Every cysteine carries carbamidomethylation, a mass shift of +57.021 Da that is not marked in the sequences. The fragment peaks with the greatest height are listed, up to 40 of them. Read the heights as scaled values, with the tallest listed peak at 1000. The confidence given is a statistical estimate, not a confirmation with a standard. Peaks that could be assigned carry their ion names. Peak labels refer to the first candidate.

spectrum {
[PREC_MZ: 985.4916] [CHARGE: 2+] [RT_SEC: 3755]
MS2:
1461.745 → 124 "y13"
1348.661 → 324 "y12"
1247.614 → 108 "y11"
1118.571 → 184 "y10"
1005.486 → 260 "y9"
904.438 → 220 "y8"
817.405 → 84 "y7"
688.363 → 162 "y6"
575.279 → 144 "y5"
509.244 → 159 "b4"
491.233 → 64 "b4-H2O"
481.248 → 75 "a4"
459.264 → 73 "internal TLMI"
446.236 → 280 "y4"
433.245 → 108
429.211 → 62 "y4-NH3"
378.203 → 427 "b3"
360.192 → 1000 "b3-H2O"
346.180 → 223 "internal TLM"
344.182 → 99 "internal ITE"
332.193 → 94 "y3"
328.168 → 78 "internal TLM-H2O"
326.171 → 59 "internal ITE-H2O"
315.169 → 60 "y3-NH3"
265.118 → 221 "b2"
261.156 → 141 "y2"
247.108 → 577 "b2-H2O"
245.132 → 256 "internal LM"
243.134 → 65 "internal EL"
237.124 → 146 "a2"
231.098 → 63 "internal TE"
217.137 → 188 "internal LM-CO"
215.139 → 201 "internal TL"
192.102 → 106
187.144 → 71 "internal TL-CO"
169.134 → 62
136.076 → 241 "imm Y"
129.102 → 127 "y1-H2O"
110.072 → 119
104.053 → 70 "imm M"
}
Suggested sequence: YTLMITELTSELENANK
P(correct): 0.99
Formula: C85H140N20O31S; Matched intensity: 94%; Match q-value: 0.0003

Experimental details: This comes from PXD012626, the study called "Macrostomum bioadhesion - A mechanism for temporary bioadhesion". Organism: Macrostomum lignano. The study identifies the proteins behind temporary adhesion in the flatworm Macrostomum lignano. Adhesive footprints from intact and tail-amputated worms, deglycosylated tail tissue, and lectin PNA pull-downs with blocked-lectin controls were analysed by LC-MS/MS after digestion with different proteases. The sample: strain: DV1; material: tail tissue; extract: deglycosylated. Proteins were digested with trypsin. Spectra were acquired by HCD fragmentation; the instrument was Q Exactive.